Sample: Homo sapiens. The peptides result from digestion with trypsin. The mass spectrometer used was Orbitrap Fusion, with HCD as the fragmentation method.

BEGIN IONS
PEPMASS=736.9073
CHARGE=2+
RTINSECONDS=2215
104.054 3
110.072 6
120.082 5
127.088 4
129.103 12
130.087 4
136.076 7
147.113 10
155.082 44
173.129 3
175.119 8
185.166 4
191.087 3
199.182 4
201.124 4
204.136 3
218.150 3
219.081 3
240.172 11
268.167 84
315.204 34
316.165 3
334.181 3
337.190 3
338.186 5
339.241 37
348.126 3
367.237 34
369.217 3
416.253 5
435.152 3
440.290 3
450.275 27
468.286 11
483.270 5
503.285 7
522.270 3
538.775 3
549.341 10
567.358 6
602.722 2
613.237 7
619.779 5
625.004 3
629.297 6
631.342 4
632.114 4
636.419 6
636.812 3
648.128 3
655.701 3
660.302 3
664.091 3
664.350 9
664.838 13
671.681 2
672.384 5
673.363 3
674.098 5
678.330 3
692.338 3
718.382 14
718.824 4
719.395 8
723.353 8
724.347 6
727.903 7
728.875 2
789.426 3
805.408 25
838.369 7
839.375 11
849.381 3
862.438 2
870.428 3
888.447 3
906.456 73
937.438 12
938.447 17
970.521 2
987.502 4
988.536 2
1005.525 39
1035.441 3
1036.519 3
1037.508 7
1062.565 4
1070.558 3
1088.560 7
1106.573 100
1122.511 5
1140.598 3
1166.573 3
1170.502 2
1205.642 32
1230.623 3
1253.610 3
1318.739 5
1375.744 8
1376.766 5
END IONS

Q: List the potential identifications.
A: PGLVTVTSSQSTPAK
Reliability: 99%

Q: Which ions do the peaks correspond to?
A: 147.113 = y1; 218.150 = y2; 315.204 = y3; 416.253 = y4; 503.285 = y5; 631.342 = y6; 718.382 = y7; 805.408 = y8; 906.456 = y9; 1005.525 = y10; 1106.573 = y11; 1205.642 = y12; 1318.739 = y13; 1375.744 = y14; 155.082 = b2; 268.167 = b3; 367.237 = b4; 468.286 = b5; 567.358 = b6; 970.521 = b10; 129.103 = y1-H2O; 130.087 = y1-NH3; 201.124 = y2-NH3; 888.447 = y9-H2O; 1088.560 = y11-H2O; 450.275 = b5-H2O; 549.341 = b6-H2O; 1140.598 = b12-H2O; 127.088 = a2; 240.172 = a3; 339.241 = a4; 440.290 = a5; 727.903 = p-H2O^2

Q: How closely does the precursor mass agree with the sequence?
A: The calculated m/z is 736.9014, so the error is +8.0 ppm.